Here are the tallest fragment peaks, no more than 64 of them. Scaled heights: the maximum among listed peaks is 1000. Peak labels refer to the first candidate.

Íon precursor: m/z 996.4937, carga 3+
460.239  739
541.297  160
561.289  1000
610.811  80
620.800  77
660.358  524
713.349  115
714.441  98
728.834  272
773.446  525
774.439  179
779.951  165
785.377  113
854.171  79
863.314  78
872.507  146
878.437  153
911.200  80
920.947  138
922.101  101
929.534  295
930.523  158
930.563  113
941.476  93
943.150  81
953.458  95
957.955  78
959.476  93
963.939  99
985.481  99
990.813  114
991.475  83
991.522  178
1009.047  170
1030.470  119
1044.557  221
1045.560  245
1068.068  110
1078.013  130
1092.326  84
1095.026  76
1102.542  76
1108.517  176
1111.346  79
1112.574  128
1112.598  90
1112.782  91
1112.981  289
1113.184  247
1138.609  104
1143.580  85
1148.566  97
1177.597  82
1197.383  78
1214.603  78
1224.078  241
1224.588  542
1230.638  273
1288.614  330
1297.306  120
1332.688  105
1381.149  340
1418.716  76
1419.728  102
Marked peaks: 460.24 y4; 541.30 b5; 561.29 y5; 660.36 y6; 713.35 b7; 773.45 y7; 872.51 y8; 920.95 y17²⁺; 929.53 y9; 990.81 precursor-NH3³⁺; 1044.56 y10; 1045.56 y10 iso1; 1102.54 y20²⁺; 1224.08 y23²⁺; 1224.59 y23²⁺ iso1; 1230.64 y11; 1288.61 y24²⁺; 1381.15 y26²⁺; 1418.72 y13; 1419.73 y13 iso1
Top candidate: ILGQEGDASYLASEISTWDGVIVTPSEK and a sodium ion in place of a proton (+21.982 Da), position not fixed by the fragments
P(correct): 0.90
From protein: Interleukin enhancer-binding factor 2 (ILF2, Q12905)
Location: 329-356
Species: Homo sapiens
Neutral mass: 2986.459 Da

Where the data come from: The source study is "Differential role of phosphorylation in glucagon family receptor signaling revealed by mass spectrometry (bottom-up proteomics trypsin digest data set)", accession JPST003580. The sample derives from Homo sapiens. Sample conditions: strain: FreeStyle 293-F; material: cells; treatment: biotinylated GCGR antagonist; dose: 1 µM; time: 10 min. Proteins were proteolysed with trypsin.